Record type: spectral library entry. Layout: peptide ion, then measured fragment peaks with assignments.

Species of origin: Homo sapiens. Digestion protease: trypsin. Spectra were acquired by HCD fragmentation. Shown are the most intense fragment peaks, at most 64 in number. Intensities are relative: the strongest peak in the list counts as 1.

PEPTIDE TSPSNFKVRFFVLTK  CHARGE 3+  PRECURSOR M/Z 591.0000
[116.071,0.10] y2-NH3++
[120.081,0.13] immonium F
[129.103,0.14] y1-H2O
[130.087,0.08] y1-NH3
[131.070,0.05]
[133.086,0.76]
[136.076,0.07]
[143.082,0.14]
[147.113,0.15] y1
[157.098,0.08] internal-SP-CO
[161.092,0.47] a2
[175.119,0.05]
[177.112,0.28]
[185.092,0.06] internal-SP
[189.087,0.28] b2
[230.150,0.05] y2-H2O
[248.160,0.16] y2
[260.139,0.09]
[284.009,0.05]
[288.135,0.10]
[350.984,0.11]
[361.244,0.07] y3
[369.226,0.03]
[454.971,0.05]
[495.958,0.03] y12+++
[509.990,0.02]
[522.307,0.08]
[522.638,0.12]
[524.249,0.05]
[528.309,1.00] y13+++
[537.313,0.05]
[557.315,0.09] y14+++
[570.322,0.09]
[573.316,0.03]
[611.281,0.13]
[611.841,0.06]
[627.385,0.07]
[642.891,0.05] y10++
[643.401,0.03]
[646.310,0.02]
[668.381,0.08]
[668.885,0.08]
[699.919,0.19] y11++
[709.897,0.03]
[718.904,0.08]
[719.407,0.08]
[724.365,0.05]
[727.914,0.02]
[734.431,0.07] y12-H2O++
[734.925,0.09] y12-NH3++
[743.432,0.43] y12++
[745.387,0.08]
[774.447,0.13]
[782.958,0.06] y13-H2O++
[783.448,0.08] y13-NH3++
[791.959,0.94] y13++
[835.474,0.07] y14++
[892.450,0.16]
[896.405,0.10]
[1045.545,0.02]
[1125.641,0.03]
[1222.678,0.06]
[1335.754,0.03]
[1336.774,0.05]
Probability: 0.99

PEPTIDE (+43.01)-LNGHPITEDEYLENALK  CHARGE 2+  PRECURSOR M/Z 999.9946
[138.054,0.28]
[147.113,0.51] y1
[157.096,0.18] b1
[158.675,0.13]
[167.092,0.68]
[168.183,0.13]
[178.134,0.13]
[183.149,0.23] internal-PI-CO
[204.086,0.35]
[211.144,0.19] internal-PI
[229.073,0.18]
[246.097,0.16]
[260.197,0.33] y2
[271.138,0.19] b2
[289.446,0.13]
[309.130,0.17] internal-NGH
[328.162,0.30] b3
[331.234,0.36] y3
[377.193,0.33]
[394.221,0.93]
[400.218,0.30]
[420.199,0.23]
[422.215,0.22]
[424.224,0.14]
[437.227,0.97] a4
[445.277,0.31] y4
[448.197,0.20] b4-NH3
[465.220,1.00] b4
[556.259,0.24] internal-PITED
[574.318,0.36] y5
[655.650,0.17]
[685.308,0.22] internal-PITEDE
[827.410,0.18] y14-H2O++
[961.459,0.20]
[978.987,0.27]
[979.501,0.22] y8
[1149.528,0.22] b10
[1150.517,0.23]
[1312.573,0.56] b11
[1534.759,0.96] y13
Probability: 0.99